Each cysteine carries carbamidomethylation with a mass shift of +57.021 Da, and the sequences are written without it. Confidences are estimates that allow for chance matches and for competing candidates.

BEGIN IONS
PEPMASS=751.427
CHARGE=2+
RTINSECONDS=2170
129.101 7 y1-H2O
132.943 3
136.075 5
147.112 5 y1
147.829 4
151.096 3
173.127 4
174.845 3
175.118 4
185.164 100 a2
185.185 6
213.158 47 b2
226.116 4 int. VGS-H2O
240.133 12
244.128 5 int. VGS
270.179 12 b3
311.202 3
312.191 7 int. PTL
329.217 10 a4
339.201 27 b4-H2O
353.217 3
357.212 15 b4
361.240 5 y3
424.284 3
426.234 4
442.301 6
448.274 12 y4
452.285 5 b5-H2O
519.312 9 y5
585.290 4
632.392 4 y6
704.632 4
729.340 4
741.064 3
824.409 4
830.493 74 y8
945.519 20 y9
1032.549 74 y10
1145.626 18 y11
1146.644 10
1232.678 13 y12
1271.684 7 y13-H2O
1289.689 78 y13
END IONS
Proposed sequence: IVGSISDPTLASTLK
ID confidence: 0.99
PTMs: none | Molecular formula: C66H116N16O23 | Theoretical neutral mass: 1500.8399 Da | Explained intensity: 86% | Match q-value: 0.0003 | Precursor neutral mass: 1500.839 Da | Order taken from the database: I1-V2, P8-T9, T13-L14

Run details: enzyme=trypsin. Fragmentation was carried out by HCD, with Orbitrap Exploris 480 as the instrument.